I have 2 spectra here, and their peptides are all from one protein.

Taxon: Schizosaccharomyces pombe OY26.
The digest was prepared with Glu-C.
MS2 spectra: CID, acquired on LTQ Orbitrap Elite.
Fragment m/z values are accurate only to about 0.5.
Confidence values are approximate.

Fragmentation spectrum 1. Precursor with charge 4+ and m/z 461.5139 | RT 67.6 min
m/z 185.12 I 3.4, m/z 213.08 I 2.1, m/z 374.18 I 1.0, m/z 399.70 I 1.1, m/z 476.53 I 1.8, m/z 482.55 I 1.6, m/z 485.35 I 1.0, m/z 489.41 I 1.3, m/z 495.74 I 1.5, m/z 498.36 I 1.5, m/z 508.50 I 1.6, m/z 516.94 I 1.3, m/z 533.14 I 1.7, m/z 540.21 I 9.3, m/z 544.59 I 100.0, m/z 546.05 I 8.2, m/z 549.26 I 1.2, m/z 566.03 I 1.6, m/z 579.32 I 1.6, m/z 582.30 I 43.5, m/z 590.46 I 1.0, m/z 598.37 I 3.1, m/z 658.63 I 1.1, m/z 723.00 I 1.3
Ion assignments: y14 3+ = 544.59, b2 = 213.08, a2 = 185.12, y15 3+ or b11-H2O 2+ = 582.30
Match: VLGEEGKNIKIIC(cam)KIE
Confidence: very strong

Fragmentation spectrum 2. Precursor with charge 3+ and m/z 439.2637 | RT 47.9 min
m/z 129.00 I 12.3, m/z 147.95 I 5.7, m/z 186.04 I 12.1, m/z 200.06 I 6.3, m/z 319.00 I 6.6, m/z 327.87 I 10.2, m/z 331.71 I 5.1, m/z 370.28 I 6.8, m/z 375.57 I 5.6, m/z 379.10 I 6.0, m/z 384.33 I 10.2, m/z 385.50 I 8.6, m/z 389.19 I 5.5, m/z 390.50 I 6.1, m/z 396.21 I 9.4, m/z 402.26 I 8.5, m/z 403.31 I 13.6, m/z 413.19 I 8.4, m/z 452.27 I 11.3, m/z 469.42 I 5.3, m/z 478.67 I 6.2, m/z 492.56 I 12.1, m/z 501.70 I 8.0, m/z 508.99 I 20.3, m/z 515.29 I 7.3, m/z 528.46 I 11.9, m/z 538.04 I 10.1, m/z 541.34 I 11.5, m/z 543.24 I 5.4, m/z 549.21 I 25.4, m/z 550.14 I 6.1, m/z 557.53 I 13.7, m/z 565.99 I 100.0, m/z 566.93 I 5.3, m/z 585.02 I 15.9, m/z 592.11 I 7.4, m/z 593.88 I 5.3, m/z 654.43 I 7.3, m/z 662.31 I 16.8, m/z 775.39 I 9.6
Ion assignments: y1 = 147.95, y3 = 389.19, y4 = 549.21, y5 = 662.31, y5 2+ = 331.71, y6 = 775.39, y7 2+ = 452.27, y8 2+ = 508.99, y9 2+ = 565.99, b2 = 186.04, b4 = 413.19, b5 = 541.34, b6 = 654.43, b6 2+ = 327.87, b7 2+ = 384.33, b9 2+ = 528.46, b10 2+ = 585.02, b4-NH3 = 396.21, y4 iso1 = 550.14
Match: GKNIKIIC(cam)KIE
Confidence: very strong

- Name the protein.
  Pyruvate kinase (pyk1, Q10208).

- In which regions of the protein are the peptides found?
  VLGEEGKNIKIICKIE (234-249), GKNIKIICKIE (239-249).

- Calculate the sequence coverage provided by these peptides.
  They account for 16 of the protein's 509 residues (3%).